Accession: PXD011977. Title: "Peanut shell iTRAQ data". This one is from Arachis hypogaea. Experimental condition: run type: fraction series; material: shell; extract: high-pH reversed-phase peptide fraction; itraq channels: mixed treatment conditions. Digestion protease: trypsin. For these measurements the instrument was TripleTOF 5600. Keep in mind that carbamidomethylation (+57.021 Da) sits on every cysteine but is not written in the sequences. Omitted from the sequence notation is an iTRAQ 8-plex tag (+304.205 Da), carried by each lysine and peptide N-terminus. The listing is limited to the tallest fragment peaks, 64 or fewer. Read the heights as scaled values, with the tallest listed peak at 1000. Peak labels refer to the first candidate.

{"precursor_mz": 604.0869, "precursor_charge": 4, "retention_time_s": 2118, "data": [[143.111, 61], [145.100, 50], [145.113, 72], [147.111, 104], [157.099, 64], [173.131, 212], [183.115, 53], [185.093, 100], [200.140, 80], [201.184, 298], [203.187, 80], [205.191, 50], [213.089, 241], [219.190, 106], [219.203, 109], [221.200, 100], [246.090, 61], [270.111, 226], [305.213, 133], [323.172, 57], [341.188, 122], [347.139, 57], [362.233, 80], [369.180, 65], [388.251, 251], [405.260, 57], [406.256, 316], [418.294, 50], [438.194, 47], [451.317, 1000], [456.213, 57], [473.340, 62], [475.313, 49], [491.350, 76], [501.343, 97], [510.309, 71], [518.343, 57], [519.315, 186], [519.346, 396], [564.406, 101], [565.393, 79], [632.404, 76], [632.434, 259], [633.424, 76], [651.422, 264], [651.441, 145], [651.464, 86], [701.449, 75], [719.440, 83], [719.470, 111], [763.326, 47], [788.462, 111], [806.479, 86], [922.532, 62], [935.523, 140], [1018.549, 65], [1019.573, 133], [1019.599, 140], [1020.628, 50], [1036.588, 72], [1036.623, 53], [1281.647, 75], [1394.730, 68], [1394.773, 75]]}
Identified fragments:
y1: 451.317
y2: 564.406
y3: 651.441
y7: 1019.599
y7++: 510.309
b1: 406.256
b2: 519.346
b3: 632.434
b4: 719.470
b5: 806.479
b6: 935.523
b7: 1036.588
b9: 1281.647
b10: 1394.730
y3-H2O: 633.424
b2-H2O: 501.343
b4-H2O: 701.449
a2: 491.350
int PD-CO: 185.093
int PD: 213.089
int MN: 246.090
int TMN: 347.139
int PDGV: 369.180
whole tag: 305.213
Likeliest peptide: TILSSETMNIPDGVSIK (99%)
Modified residues: only the fixed ones
Monoisotopic mass: 2412.3395 Da
Matched intensity: 50%
Cleavages seen: 12 of 16
Source protein: Large ribosomal subunit protein uL6 alpha-beta domain-containing protein (Ahy_A07g032993, A0A444YAE6)
Position in protein: 3-19
Observed mass: 2412.318 Da
Residues the ladder does not order: M8-N9, P11-V14